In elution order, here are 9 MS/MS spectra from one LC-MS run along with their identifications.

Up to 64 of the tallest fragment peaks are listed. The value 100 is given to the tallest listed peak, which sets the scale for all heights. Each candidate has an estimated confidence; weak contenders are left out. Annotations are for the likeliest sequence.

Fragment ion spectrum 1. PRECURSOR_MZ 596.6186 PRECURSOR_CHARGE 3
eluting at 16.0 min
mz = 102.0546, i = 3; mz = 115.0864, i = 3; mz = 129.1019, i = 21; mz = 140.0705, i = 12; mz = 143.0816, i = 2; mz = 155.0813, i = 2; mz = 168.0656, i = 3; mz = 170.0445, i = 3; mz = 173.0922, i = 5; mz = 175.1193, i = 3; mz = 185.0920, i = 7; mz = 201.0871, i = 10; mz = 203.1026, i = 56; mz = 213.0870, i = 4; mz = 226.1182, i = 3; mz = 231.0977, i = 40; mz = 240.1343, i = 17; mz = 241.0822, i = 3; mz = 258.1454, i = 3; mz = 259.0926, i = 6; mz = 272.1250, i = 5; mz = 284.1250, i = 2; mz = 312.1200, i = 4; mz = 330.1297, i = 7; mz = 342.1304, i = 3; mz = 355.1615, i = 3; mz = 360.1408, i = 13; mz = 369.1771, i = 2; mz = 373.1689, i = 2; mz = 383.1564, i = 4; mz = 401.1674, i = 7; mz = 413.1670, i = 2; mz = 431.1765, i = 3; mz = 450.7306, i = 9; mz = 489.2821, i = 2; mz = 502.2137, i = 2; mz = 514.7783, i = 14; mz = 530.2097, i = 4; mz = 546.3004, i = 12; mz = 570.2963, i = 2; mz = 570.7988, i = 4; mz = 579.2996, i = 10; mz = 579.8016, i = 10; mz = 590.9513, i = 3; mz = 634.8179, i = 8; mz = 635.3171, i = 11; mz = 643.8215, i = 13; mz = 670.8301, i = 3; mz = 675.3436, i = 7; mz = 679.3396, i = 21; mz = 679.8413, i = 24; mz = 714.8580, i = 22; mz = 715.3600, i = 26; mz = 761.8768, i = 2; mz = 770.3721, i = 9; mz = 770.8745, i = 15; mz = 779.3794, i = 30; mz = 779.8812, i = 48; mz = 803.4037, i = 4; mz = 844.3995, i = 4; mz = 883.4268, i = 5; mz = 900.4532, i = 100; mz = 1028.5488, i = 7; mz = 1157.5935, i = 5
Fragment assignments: imm(E) (102.0546), internal-AA-CO (115.0864), internal-AA (143.0816), internal-EA-CO (173.0922), y1 (175.1193), internal-EA (201.0871), a2 (203.1026), b2-H2O (213.0870), internal-PQ (226.1182), b2 (231.0977), internal-EK-H2O (240.1343), internal-EE-H2O (241.0822), internal-EK (258.1454), internal-EE (259.0926), internal-EAA (272.1250), internal-EEA-H2O (312.1200), internal-EEA (330.1297), b3-H2O (342.1304), internal-PQE (355.1615), b3 (360.1408), internal-EEAA (401.1674), b4-H2O (413.1670), b4 (431.1765), y8++ (450.7306), y4 (489.2821), b5 (502.2137), y9++ (514.7783), y5 (546.3004), y10-H2O++ (570.2963), y10++ (579.2996), y10++ isotope (579.8016), y11-H2O++ (634.8179), y11-H2O++ isotope (635.3171), y11++ (643.8215), y12-NH3++ (670.8301), y6 (675.3436), y12++ (679.3396), y12++ isotope (679.8413), y13++ (714.8580), y13++ isotope (715.3600), y14-H2O++ (770.3721), y14-H2O++ isotope (770.8745), y14++ (779.3794), y14++ isotope (779.8812), y7 (803.4037), y8-NH3 (883.4268), y8 (900.4532), y9 (1028.5488), y10 (1157.5935)
Proposed sequence: TEEAAEEKPQEGSINR
Match confidence: 99%

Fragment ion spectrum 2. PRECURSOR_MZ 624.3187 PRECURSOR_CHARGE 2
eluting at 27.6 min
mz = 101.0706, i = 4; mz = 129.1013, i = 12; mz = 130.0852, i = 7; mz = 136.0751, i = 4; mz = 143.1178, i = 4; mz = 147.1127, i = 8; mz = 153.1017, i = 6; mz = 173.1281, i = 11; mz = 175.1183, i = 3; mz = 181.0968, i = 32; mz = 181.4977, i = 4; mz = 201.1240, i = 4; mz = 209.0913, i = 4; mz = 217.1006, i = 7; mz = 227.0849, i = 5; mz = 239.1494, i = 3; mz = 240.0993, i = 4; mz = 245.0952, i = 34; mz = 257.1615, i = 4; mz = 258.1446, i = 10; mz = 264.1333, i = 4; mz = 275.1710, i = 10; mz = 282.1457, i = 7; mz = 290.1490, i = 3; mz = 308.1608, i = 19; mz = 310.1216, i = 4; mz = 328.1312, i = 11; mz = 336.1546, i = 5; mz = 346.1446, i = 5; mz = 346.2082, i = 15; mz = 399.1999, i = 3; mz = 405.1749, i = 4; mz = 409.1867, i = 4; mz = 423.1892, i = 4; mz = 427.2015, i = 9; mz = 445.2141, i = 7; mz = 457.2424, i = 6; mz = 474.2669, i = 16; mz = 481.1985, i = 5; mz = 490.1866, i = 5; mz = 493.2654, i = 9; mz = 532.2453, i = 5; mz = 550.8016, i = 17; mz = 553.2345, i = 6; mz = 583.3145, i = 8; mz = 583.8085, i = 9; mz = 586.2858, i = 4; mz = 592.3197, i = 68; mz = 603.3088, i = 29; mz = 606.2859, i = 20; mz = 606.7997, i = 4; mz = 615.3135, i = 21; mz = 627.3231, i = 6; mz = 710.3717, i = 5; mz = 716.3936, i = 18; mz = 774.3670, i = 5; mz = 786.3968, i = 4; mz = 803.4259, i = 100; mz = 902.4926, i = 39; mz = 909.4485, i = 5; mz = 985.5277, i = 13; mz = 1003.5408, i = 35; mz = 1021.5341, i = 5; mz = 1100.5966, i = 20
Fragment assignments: imm(Q) (101.0706), y1-H2O (129.1013), y1-NH3 (130.0852), y1 (147.1127), internal-TV-CO (173.1281), b2-CH4SO (181.0968), internal-TV (201.1240), a2 (217.1006), b2-H2O (227.0849), b2 (245.0952), y2-H2O (257.1615), y2-NH3 (258.1446), y2 (275.1710), b3-CH4SO (282.1457), b3-H2O (328.1312), b3 (346.1446), y3 (346.2082), b4-H2O (427.2015), b4 (445.2141), y4-NH3 (457.2424), y4 (474.2669), y9-H2O++ (493.2654), b5 (532.2453), y10++ (550.8016), y5-NH3 (586.2858), p-CH4SO++ (592.3197), y5 (603.3088), p-H2O++ (615.3135), b6-H2O (627.3231), b7-CH4SO (710.3717), y6 (716.3936), b7 (774.3670), y7-NH3 (786.3968), y7 (803.4259), y8 (902.4926), y9-H2O (985.5277), y9 (1003.5408), y10 (1100.5966)
Proposed sequence: M(ox)PTVSIEQAQK
Match confidence: 99%

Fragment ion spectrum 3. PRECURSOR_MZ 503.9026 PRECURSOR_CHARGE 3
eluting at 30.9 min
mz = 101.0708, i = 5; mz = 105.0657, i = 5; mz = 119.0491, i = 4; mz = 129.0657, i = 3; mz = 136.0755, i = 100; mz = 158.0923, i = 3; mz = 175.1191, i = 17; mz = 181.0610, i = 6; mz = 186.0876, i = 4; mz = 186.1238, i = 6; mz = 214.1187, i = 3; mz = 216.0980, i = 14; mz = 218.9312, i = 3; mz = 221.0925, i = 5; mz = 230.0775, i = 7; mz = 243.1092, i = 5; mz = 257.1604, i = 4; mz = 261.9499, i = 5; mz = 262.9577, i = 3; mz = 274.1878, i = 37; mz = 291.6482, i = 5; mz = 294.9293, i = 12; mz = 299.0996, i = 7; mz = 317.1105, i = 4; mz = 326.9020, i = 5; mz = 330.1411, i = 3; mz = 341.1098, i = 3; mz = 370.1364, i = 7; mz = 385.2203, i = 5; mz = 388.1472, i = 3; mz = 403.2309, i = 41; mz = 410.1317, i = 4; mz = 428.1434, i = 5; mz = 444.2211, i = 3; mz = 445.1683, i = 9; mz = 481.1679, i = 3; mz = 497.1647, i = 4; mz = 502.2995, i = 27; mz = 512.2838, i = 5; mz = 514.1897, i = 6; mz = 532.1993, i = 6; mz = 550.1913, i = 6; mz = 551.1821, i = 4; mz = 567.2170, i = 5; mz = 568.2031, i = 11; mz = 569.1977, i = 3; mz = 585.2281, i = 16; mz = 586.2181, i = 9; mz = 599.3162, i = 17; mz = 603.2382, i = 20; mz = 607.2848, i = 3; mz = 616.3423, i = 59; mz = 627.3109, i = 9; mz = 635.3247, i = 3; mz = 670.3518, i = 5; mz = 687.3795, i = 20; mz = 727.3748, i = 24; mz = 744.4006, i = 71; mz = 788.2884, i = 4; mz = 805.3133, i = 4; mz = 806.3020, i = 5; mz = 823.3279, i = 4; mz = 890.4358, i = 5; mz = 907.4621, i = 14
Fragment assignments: imm(Q) (101.0708), internal-GA (129.0657), imm(Y) (136.0755), y1-NH3 (158.0923), y1 (175.1191), internal-AN (186.0876), internal-NV-CO (186.1238), internal-NV (214.1187), b2 (216.0980), internal-YG (221.0925), internal-ND (230.0775), internal-QN (243.1092), y2-NH3 (257.1604), y2 (274.1878), internal-NDS-H2O (299.0996), internal-NDS (317.1105), b3 (330.1411), y3-H2O (385.2203), internal-NDSA (388.1472), y3 (403.2309), b4-NH3 (428.1434), b4 (445.1683), y4 (502.2995), b5-H2O (514.1897), b5 (532.1993), b6-H2O (585.2281), y5-NH3 (599.3162), b6 (603.2382), y5 (616.3423), y6-NH3 (670.3518), y6 (687.3795), y7-NH3 (727.3748), y7 (744.4006), b8-H2O (805.3133), b8-NH3 (806.3020), b8 (823.3279), y8-NH3 (890.4358), y8 (907.4621)
Proposed sequence: SQNDSAYGANVEVR
Match confidence: 99%

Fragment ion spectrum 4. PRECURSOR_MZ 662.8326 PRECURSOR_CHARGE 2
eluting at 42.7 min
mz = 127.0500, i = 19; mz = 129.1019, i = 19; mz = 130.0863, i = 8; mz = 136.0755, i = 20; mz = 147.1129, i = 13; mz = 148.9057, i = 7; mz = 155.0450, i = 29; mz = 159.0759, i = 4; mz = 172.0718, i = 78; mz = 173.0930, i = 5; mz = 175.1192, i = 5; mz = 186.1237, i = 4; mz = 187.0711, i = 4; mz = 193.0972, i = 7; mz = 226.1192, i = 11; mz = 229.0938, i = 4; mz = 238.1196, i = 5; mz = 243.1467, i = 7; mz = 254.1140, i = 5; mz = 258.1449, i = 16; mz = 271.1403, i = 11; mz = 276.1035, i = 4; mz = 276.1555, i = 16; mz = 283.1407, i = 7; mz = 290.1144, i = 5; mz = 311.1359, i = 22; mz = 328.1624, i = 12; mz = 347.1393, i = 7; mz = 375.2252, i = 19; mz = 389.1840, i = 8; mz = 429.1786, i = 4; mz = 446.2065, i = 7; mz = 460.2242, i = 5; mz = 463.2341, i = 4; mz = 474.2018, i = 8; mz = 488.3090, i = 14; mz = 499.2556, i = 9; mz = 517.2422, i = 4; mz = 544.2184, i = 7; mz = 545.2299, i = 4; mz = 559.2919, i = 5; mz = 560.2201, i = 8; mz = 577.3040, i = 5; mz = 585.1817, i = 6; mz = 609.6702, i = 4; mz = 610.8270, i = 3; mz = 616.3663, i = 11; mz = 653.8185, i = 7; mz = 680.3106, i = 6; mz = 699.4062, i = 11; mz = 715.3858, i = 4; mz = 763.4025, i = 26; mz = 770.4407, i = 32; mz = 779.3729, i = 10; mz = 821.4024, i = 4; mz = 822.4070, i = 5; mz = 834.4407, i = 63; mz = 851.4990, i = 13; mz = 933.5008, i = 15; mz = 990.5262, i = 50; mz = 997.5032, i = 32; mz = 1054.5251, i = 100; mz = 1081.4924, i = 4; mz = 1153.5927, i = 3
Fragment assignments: y1-H2O (129.1019), y1-NH3 (130.0863), imm(Y) (136.0755), y1 (147.1129), b2-NH3 (155.0450), b2 (172.0718), a3 (243.1467), b3-NH3 (254.1140), y2-H2O (258.1449), b3 (271.1403), internal-M(ox)Q (276.1035), y2 (276.1555), b4-NH3 (311.1359), b4 (328.1624), internal-AM(ox)Q (347.1393), y3 (375.2252), internal-M(ox)QL (389.1840), internal-AM(ox)QL (460.2242), b5-NH3 (474.2018), y4 (488.3090), y8++ (499.2556), y10++ (577.3040), y5 (616.3663), y6-CH4SO (699.4062), y6 (763.4025), y7-CH4SO (770.4407), y7 (834.4407), y8-CH4SO (933.5008), y9-CH4SO (990.5262), y8 (997.5032), y9 (1054.5251), y10 (1153.5927)
Proposed sequence: GNVGYAM(ox)QLVEK
Match confidence: 99%

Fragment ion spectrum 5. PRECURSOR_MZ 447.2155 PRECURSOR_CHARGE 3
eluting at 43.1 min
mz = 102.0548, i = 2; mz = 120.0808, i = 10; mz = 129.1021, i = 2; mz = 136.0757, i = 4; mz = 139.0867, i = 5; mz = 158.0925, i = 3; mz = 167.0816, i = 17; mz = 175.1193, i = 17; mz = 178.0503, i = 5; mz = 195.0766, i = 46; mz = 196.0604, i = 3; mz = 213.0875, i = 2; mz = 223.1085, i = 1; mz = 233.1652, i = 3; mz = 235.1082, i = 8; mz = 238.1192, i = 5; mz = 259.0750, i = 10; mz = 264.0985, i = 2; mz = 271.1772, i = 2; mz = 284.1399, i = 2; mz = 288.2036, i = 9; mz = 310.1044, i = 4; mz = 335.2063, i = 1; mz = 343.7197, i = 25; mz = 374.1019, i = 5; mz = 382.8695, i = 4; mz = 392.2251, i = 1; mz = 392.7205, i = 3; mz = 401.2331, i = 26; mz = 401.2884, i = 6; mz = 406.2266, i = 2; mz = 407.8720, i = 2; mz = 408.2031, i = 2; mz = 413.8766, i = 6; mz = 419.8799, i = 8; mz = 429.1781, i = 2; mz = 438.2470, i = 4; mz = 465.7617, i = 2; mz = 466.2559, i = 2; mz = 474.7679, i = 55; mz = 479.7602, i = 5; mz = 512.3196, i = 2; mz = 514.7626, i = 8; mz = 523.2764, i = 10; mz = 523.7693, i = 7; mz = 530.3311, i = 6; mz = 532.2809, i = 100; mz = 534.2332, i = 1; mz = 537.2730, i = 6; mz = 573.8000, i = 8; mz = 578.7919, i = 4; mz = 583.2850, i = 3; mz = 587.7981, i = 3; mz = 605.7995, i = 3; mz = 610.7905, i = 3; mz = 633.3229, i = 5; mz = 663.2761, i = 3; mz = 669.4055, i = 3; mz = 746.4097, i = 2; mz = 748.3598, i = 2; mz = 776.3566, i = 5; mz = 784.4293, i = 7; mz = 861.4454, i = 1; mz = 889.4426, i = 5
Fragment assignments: a1 (102.0548), imm(F) (120.0808), y1-NH3 (158.0925), y1 (175.1193), b2-CH4SO (213.0875), b2-H2O (259.0750), y2-NH3 (271.1772), y2 (288.2036), y5-NH3++ (335.2063), y5++ (343.7197), b3-H2O (374.1019), y6-H2O++ (392.2251), y6-NH3++ (392.7205), y6++ (401.2331), y3 (401.2884), y7-H2O++ (465.7617), y7-NH3++ (466.2559), y7++ (474.7679), y4-H2O (512.3196), y8-H2O++ (523.2764), y8-NH3++ (523.7693), y4 (530.3311), y8++ (532.2809), internal-DFDR (534.2332), y9-CH4SO++ (573.8000), y9++ (605.7995), y5-NH3 (669.4055), y6-NH3 (784.4293)
Proposed sequence: EM(ox)DFDREIIR
Match confidence: 99%

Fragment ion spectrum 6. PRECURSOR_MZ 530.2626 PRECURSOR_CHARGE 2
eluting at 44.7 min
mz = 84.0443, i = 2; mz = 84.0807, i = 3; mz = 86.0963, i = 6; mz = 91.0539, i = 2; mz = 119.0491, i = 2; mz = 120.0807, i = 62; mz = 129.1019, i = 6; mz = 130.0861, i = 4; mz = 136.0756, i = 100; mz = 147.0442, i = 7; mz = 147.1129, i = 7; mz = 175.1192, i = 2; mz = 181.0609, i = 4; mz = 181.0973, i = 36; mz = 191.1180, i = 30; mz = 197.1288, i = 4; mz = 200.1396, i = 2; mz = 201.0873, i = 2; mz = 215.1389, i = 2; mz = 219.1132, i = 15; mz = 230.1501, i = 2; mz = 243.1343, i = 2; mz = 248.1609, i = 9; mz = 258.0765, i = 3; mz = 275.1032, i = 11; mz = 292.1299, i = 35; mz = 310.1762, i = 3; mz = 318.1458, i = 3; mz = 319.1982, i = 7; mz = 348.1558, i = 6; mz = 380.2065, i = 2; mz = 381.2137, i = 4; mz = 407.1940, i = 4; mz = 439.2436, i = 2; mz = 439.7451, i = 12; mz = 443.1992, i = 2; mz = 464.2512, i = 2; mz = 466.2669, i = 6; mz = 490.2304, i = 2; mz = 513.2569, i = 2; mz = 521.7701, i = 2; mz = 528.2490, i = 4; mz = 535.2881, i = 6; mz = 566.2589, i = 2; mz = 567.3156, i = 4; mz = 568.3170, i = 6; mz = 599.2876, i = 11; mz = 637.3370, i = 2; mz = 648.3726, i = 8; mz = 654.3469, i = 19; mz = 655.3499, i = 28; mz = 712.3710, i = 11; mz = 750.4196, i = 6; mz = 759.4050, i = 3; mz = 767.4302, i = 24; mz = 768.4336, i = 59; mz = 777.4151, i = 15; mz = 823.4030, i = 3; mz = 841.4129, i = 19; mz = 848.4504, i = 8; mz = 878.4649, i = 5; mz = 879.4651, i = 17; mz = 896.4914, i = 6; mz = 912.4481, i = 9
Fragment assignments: imm(E-H2O) (84.0443), imm(K-NH3) (84.0807), imm(L/I) (86.0963), imm(F) (120.0807), y1-H2O (129.1019), y1-NH3 (130.0861), imm(Y) (136.0756), y1 (147.1129), a2 (191.1180), internal-AE (201.0873), internal-EL-CO (215.1389), b2 (219.1132), internal-EL (243.1343), y2 (310.1762), b3 (348.1558), y3 (381.2137), y4-CH4SO (464.2512), y4 (528.2490), y5-CH4SO (535.2881), y5 (599.2876), y6-CH4SO (648.3726), y6 (712.3710), y7-CH4SO (777.4151), y7-H2O (823.4030), y7 (841.4129), y8-CH4SO (848.4504), y8 (912.4481)
Proposed sequence: FAELAM(ox)AYK
Match confidence: 99%
Probably co-isolated: YQISTFATK/2 at m/z 529.78, with y2 (248.1609), b2 (292.1299), y3 (319.1982), y4 (466.2669), y5 (567.3156), y6 (654.3469), y7 (767.4302)

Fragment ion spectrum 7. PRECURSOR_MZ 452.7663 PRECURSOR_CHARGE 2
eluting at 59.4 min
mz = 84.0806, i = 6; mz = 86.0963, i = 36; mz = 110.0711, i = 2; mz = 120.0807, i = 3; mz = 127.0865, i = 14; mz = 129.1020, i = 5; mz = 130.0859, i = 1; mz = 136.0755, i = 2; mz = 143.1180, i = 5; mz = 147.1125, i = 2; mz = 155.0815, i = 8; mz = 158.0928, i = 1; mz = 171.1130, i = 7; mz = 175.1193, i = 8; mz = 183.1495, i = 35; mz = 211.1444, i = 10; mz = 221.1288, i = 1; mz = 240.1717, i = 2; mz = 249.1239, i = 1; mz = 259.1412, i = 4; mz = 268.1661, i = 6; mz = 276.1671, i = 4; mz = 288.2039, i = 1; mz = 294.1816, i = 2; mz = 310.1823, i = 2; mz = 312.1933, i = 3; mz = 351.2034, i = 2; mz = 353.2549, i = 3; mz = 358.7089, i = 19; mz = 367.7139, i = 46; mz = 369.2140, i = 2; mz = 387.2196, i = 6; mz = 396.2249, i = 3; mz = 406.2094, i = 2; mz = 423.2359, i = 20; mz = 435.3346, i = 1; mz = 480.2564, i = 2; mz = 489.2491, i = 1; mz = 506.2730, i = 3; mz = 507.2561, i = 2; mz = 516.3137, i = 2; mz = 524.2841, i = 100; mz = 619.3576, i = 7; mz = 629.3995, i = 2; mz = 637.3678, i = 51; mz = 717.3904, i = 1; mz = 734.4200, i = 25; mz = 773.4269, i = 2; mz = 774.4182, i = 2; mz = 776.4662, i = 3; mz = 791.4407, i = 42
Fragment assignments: imm(L/I) (86.0963), imm(F) (120.0807), internal-GP-CO (127.0865), a2 (143.1180), internal-GP (155.0815), y1-NH3 (158.0928), b2 (171.1130), y1 (175.1193), internal-PL-CO (183.1495), internal-PL (211.1444), internal-TF-CO (221.1288), a3 (240.1717), internal-TF (249.1239), y2-NH3 (259.1412), b3 (268.1661), y2 (276.1671), internal-PLT-H2O (294.1816), y5-H2O++ (310.1823), internal-PLT (312.1933), y6-H2O++ (358.7089), y6++ (367.7139), internal-GPLT (369.2140), y7-H2O++ (387.2196), y7++ (396.2249), y3-NH3 (406.2094), y3 (423.2359), y4-H2O (506.2730), y4-NH3 (507.2561), y4 (524.2841), y5-H2O (619.3576), y5 (637.3678), y6-NH3 (717.3904), y6 (734.4200), y7-H2O (773.4269), y7-NH3 (774.4182), y7 (791.4407)
Proposed sequence: LGPLTFTR
Match confidence: 99%

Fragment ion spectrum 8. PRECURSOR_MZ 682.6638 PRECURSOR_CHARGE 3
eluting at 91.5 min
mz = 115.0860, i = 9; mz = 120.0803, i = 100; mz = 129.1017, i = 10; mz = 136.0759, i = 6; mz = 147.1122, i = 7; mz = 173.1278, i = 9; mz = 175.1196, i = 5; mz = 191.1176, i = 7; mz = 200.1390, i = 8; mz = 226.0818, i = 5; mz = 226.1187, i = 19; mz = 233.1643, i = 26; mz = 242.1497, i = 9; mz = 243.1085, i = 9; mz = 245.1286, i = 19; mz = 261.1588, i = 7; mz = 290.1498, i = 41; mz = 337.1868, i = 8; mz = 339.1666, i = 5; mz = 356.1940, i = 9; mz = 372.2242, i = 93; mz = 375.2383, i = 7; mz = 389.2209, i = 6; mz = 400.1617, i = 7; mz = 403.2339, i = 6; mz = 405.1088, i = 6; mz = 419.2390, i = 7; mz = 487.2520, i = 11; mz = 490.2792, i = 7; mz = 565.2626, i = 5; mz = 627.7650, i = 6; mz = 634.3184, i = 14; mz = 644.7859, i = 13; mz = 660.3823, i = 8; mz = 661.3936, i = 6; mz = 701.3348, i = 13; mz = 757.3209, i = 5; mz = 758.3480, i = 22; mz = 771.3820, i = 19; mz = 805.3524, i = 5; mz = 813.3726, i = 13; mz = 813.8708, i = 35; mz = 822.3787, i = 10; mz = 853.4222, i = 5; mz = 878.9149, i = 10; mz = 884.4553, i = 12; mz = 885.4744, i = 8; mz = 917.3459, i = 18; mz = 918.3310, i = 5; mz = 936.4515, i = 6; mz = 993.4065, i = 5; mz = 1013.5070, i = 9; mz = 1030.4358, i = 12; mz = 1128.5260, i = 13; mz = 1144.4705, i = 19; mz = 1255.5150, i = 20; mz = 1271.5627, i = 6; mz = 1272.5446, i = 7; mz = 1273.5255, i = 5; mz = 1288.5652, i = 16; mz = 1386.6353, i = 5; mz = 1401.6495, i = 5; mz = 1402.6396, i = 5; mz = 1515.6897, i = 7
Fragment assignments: a2 (115.0860), imm(F) (120.0803), y1-H2O (129.1017), y1 (147.1122), internal-PQ (226.1187), internal-FL-CO (233.1643), internal-LQ (242.1497), internal-QN (243.1085), internal-FL (261.1588), b3 (290.1498), internal-LQN (356.1940), y3 (372.2242), a4 (375.2383), internal-FLQ (389.2209), internal-HFD (400.1617), b4 (403.2339), internal-C(cam)DE (405.1088), y4 (487.2520), y5 (634.3184), y10++ (644.7859), y11++ (701.3348), y12++ (758.3480), y6 (771.3820), y13-H2O++ (813.3726), y13-NH3++ (813.8708), y13++ (822.3787), y14++ (878.9149), y7 (884.4553), y8 (1013.5070), y9 (1128.5260), y10 (1288.5652), y11 (1401.6495), y12 (1515.6897)
Proposed sequence: AAFLQNLC(cam)DELHFDPQK
Match confidence: 99%

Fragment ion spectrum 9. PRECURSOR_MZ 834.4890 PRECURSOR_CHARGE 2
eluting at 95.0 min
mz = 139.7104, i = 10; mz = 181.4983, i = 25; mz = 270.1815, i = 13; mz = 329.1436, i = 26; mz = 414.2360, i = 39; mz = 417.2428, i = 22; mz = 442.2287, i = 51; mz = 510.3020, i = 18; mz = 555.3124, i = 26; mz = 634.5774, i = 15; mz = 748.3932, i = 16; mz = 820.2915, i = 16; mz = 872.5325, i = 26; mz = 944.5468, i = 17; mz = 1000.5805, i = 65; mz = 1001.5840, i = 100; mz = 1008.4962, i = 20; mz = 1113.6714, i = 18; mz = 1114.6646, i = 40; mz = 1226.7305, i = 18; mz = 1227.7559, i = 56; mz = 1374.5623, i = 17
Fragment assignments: internal-GVL (270.1815), internal-GDGV (329.1436), a5 (414.2360), y4 (417.2428), b5 (442.2287), b6 (555.3124), y9 (872.5325), y11 (1000.5805), y12 (1113.6714), y13 (1226.7305)
Proposed sequence: IGDGVLIGAGATILGNVK
Match confidence: 90%

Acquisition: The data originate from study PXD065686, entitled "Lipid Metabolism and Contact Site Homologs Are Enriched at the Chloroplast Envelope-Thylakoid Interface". Material from Lathyrus oleraceus was analysed. Sample details: material: chloroplast membrane fraction; extract: sucrose gradient membrane fraction, in-gel tryptic digest. For digestion, trypsin was used. The peptides were measured on Orbitrap Eclipse.